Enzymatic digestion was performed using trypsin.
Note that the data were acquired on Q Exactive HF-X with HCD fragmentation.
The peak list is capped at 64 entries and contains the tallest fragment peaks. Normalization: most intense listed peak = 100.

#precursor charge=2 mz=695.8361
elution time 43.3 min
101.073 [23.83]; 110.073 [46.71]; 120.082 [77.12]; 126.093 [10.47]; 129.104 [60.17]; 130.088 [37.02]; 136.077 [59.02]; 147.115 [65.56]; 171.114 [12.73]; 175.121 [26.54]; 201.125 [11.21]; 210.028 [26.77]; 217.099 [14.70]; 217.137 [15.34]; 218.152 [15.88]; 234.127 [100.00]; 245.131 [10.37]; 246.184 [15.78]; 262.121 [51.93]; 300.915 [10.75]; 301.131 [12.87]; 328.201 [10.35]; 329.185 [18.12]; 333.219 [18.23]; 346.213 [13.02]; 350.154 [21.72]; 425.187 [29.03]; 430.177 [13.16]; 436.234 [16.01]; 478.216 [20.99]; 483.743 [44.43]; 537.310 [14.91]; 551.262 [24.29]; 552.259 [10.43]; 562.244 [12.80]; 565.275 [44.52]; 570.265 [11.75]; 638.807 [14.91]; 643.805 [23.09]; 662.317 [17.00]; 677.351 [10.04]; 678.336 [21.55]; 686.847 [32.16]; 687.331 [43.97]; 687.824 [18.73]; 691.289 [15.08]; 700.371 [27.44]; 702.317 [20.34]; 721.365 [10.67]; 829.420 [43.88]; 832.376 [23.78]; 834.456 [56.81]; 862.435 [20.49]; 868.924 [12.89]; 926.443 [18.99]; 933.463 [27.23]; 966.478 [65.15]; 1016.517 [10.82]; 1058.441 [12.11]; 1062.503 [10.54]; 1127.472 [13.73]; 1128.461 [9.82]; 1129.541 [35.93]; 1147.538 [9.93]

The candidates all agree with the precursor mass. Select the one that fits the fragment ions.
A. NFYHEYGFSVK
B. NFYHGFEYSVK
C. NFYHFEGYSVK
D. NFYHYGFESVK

Candidate A, NFYHEYGFSVK.

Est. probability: 0.99
Labelled peaks:
234.127: a2
120.082: imm. F
147.115: y1
966.478: y8
129.104: y1-18
136.077: imm. Y
262.121: b2
110.073: imm. H
565.275: y9^2
483.743: y8^2
829.420: y7
130.088: y1-17
1129.541: y9
425.187: b3
700.371: y6
333.219: y3
246.184: y2
691.289: b5
537.310: y5
638.807: y10^2
1127.472: b9-18
430.177: internal-YHE
301.131: internal-YH
562.244: b4
1058.441: b8
1128.461: b9-17